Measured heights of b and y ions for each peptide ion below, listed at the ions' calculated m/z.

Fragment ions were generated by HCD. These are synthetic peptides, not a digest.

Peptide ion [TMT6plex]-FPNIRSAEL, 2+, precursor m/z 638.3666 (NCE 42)
132.102 9 y1
261.145 3 y2
377.239 100 b1
429.263 28 b5++
472.779 6 b6++
474.291 4 b2
508.298 5 b7++
572.819 19 b8++
575.315 11 y5
588.334 73 b3
688.399 8 y6
701.418 21 b4
802.442 6 y7
899.495 83 y8

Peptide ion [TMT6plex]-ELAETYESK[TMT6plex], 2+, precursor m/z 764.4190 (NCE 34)
359.213 100 b1
376.276 31 y1
463.308 65 y2
472.297 60 b2
543.334 47 b3
592.350 29 y3
672.377 57 b4
755.414 86 y4
773.424 32 b5
856.461 36 y5
936.488 13 b6
985.504 20 y6
1056.541 27 y7
1065.530 20 b7
1152.562 5 b8
1169.625 21 y8

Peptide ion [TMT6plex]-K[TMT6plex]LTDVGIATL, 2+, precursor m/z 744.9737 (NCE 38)
132.102 2 y1
233.150 12 y2
304.187 1 y3
508.331 14 b5++
536.842 100 b6++
587.428 4 b1
593.384 47 b7++
628.903 37 b8++
679.426 6 b9++
700.512 1 b2
916.587 7 b4
1015.655 2 b5
1072.677 9 b6
1185.761 3 b7
1256.798 2 b8

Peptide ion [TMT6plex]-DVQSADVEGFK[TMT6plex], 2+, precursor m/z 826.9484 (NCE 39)
345.197 100 b1
376.276 36 y1
444.266 30 b2
523.344 9 y2
572.324 24 b3
580.366 28 y3
659.356 12 b4
709.408 11 y4
730.393 6 b5
808.477 14 y5
845.420 38 b6
923.504 5 y6
944.489 7 b7
994.541 4 y7
1073.531 6 b8
1081.573 5 y8
1130.553 4 b9
1209.631 2 y9
1277.621 1 b10
1308.700 2 y10

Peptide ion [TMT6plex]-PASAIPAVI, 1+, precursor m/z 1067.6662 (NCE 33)
398.260 9 b2
399.260 2 y4
485.292 18 b3
556.329 92 b4
669.413 100 b5
766.466 2 b6
837.503 10 b7
936.572 6 b8

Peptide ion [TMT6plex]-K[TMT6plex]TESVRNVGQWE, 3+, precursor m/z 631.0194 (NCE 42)
148.060 72 y1
294.218 56 b1++
334.140 49 y2
344.742 31 b2++
409.263 74 b3++
452.779 100 b4++
502.313 79 b5++
580.364 38 b6++
587.428 59 b1
637.385 38 b7++
686.919 31 b8++
715.430 62 b9++
779.459 56 b10++
817.518 26 b3
904.550 13 b4
1003.619 13 b5
1074.533 21 y9
1304.623 18 y11

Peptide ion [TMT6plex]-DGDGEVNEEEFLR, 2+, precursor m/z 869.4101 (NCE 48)
175.119 100 y1
288.203 14 y2
345.197 42 b1
402.219 13 b2
435.271 25 y3
517.246 62 b3
518.259 6 y8++
564.314 15 y4
574.267 28 b4
693.357 9 y5
703.310 83 b5
802.378 19 b6
822.399 2 y6
916.421 13 b7
1035.510 3 y8
1045.464 5 b8
1174.506 3 b9
1221.575 7 y10
1393.623 2 y12

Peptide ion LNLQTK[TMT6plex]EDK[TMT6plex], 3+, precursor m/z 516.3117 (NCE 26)
228.134 54 b2
341.218 17 b3
376.276 13 y1
464.295 5 b6++
469.277 4 b4
489.305 36 y4++
491.303 15 y2
528.816 2 b7++
539.829 100 y5++
570.325 3 b5
603.858 76 y6++
620.345 35 y3
660.400 77 y7++
717.422 17 y8++

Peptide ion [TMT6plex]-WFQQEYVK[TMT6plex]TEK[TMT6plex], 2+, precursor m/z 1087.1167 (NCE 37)
376.276 63 y1
416.250 100 b1
505.318 21 y2
563.318 64 b2
606.366 49 y3
613.381 10 y6++
677.903 6 y7++
691.377 50 b3
741.932 12 y8++
784.437 21 b8++
805.961 10 y9++
819.435 38 b4
879.496 28 y10++
899.482 20 b10++
948.478 61 b5
963.624 72 y4
1062.692 29 y5
1111.541 43 b6
1210.609 44 b7
1225.756 44 y6
1354.798 29 y7
1482.857 21 y8
1567.867 15 b8
1610.915 17 y9
1757.984 26 y10

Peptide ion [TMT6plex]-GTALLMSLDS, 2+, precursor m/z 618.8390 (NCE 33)
106.050 2 y1
221.077 12 y2
334.161 2 y3
388.239 1 b2
421.193 1 y4
459.276 13 b3
572.361 74 b4
685.445 100 b5
816.485 28 b6
903.517 26 b7
1016.601 1 b8

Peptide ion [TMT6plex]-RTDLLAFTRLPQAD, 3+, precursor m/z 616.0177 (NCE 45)
134.045 6 y1
193.639 3 b1++
205.082 3 y2
244.163 3 b2++
301.677 100 b3++
358.219 8 b4++
386.271 2 b1
414.761 9 b5++
430.193 7 y4
450.279 12 b6++
523.813 7 b7++
543.277 1 y5
574.337 3 b8++
602.346 10 b3
652.388 2 b9++
715.430 5 b4
828.514 2 b5
899.551 4 b6
947.495 4 y8
1018.532 5 y9
1131.616 2 y10
1244.700 2 y11